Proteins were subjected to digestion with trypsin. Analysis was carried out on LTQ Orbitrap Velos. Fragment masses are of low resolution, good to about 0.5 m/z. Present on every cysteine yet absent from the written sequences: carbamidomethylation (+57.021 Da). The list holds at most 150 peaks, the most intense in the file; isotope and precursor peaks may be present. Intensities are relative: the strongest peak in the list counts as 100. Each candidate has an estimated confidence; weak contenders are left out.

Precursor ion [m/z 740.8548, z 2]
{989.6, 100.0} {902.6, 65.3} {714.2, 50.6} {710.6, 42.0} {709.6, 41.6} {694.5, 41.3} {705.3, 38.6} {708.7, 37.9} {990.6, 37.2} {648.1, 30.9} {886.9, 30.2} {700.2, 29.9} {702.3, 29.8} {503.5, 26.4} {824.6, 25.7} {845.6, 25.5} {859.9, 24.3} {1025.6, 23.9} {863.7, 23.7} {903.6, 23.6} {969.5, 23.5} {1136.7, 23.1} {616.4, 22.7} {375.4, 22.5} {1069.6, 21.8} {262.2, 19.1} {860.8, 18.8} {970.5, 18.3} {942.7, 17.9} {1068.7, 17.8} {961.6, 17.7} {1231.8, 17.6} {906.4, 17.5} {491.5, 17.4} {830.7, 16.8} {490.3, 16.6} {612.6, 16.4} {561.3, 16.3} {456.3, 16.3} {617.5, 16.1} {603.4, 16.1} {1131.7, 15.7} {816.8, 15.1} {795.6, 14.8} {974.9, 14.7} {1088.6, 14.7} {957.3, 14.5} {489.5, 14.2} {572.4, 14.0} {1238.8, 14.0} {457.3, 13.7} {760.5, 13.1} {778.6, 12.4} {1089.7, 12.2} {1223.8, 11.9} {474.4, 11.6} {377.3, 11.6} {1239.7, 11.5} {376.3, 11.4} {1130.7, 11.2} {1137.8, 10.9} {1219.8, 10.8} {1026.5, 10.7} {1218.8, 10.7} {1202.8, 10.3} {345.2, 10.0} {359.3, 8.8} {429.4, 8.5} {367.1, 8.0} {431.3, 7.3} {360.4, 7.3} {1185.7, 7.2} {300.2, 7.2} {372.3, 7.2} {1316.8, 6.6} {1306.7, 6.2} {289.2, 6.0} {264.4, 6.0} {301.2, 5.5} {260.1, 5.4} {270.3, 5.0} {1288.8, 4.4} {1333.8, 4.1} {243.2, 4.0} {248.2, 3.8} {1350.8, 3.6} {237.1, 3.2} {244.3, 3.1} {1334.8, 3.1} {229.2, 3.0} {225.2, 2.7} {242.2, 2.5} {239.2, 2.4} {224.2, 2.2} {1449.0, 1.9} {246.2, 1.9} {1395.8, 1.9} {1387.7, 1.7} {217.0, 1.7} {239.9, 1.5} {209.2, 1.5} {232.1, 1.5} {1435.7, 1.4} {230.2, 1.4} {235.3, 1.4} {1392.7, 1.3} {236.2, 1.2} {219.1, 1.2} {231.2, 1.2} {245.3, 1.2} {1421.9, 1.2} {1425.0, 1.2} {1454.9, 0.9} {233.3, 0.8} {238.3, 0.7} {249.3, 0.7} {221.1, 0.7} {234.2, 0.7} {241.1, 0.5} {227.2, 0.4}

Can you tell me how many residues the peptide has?
Residues: 14.

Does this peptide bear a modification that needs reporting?
Modifications to report: none.

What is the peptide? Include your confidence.
* GEASFSGNDLQISR (0.99)

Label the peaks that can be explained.
262.2: y2
375.4: y3
503.5: y4
616.4: y5
845.6: y7
902.6: y8
989.6: y9
1136.7: y10
1223.8: y11
612.6: y11(2+)
648.1: y12(2+)
345.2: b4
1219.8: b12
1306.7: b13
474.4: b5-H2O
561.3: b6-H2O
961.6: b10-NH3
1088.6: b11-H2O
1288.8: b13-H2O
903.6: y8+i
990.6: y9+i
1089.7: b11-H2O+i
1137.8: y10+i

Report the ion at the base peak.
The annotation at m/z 989.6 is y9, which stands for the last 9 residues (SGNDLQISR), charge 1+.

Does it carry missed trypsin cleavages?
Zero missed sites.

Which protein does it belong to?
SAM domain-containing protein (At1g70180, A0A5S9WTF6), residues 68 to 81.